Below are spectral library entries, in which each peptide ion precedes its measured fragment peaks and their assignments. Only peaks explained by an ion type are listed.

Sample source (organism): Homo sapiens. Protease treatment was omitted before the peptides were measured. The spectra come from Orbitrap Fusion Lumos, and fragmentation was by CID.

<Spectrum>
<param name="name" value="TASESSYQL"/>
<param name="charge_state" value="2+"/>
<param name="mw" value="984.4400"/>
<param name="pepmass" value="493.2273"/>
<mz>242.149 243.133 260.159 389.166 423.222 476.197 510.258 563.232 597.289 708.284 726.289 836.339 854.351</mz>
<intensity>11.4 10.1 13.0 13.2 26.5 10.9 10.8 24.1 13.6 13.1 21.2 24.3 100.0</intensity>
<annotation>"y2-H2O" "y2-NH3" "y2" "b4" "y3" "b5" "y4" "b6" "y5" "b7-H2O" "b7" "b8-H2O" "b8"</annotation>
</Spectrum>
How sure: very high, 99%

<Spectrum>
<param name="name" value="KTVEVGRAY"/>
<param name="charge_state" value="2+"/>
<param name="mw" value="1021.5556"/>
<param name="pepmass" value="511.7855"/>
<mz>421.247 466.240 557.326 565.309 694.353 793.422 876.457 894.465</mz>
<intensity>9.9 31.2 9.4 47.7 40.2 79.4 10.2 100.0</intensity>
<annotation>"b8 2+" "y4" "b5" "y5" "y6" "y7" "y8-H2O" "y8"</annotation>
</Spectrum>
How sure: very high, 99%

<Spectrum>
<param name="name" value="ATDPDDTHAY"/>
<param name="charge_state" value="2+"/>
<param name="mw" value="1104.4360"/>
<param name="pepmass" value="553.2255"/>
<mz>173.092 253.117 270.108 288.119 328.113 390.176 409.669 418.164 453.682 458.176 462.687 467.182 491.224 500.197 517.706 597.215 606.251 615.225 716.276 721.277 800.320 818.331 853.332 924.366 933.358</mz>
<intensity>3.3 1.5 22.6 9.9 1.5 2.0 12.8 1.1 2.4 2.2 2.6 51.4 15.9 1.4 4.3 4.7 3.1 10.5 1.7 4.1 2.2 100.0 1.8 1.8 54.9</intensity>
<annotation>"b2" "y2" "b3-H2O" "b3" "int. DPD" "y3" "y7 2+" "b8-H2O 2+" "b9-H2O 2+" "y8-H2O 2+" "b9 2+" "y8 2+" "y4" "b5" "y9 2+" "b6-H2O" "y5" "b6" "b7" "y6" "y7-H2O" "y7" "b8" "b9" "y8"</annotation>
</Spectrum>
How sure: very high, 99%

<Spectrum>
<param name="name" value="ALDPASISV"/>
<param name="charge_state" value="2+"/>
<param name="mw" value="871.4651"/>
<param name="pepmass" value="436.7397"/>
<mz>205.118 300.155 318.201 405.234 468.244 555.277 573.324 668.361 688.351 755.392</mz>
<intensity>51.3 41.1 38.5 37.2 49.7 75.0 62.1 100.0 13.4 39.2</intensity>
<annotation>"y2" "b3" "y3" "y4" "b5" "b6" "y6" "b7" "y7" "b8"</annotation>
</Spectrum>
How sure: very high, 99%

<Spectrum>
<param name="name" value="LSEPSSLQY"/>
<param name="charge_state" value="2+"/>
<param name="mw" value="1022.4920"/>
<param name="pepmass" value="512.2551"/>
<mz>182.081 183.113 242.149 292.129 293.113 310.139 312.155 329.181 330.165 423.223 427.217 496.239 583.272 597.287 601.283 677.314 694.341 696.356 714.367 824.418 842.427</mz>
<intensity>29.5 3.9 3.5 10.6 8.9 21.6 16.0 3.4 14.5 32.8 3.2 6.1 9.2 3.6 40.1 4.6 50.6 6.2 34.0 6.9 100.0</intensity>
<annotation>"y1" "b2-H2O" "int. LQ" "y2-H2O" "y2-NH3" "y2" "b3-H2O" "int. SLQ" "b3" "y3" "b4" "b5-H2O" "b6-H2O" "y5" "b6" "y6-NH3" "y6" "b7-H2O" "b7" "b8-H2O" "b8"</annotation>
</Spectrum>
How sure: very high, 99%

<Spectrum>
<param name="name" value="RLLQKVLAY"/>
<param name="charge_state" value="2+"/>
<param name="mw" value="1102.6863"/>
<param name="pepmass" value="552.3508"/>
<mz>182.081 185.128 185.165 213.160 253.118 270.192 341.254 360.747 366.201 369.752 383.276 412.295 417.783 426.294 453.302 461.813 511.335 593.366 639.430 720.487 738.499 851.582</mz>
<intensity>10.7 6.0 6.4 4.0 15.5 9.0 7.4 32.5 6.4 10.6 27.2 94.2 6.4 28.5 4.3 33.4 100.0 6.0 39.2 10.1 74.6 39.4</intensity>
<annotation>"y1" "int. LA" "int. VL-CO" "int. VL" "y2" "b2" "int. KVL" "b6-H2O 2+" "y3" "b6 2+" "b3" "int. KVLA" "b7-NH3 2+" "b7 2+" "b8-NH3 2+" "b8 2+" "b4" "y5" "b5" "b6-H2O" "b6" "b7"</annotation>
</Spectrum>
How sure: very high, 99%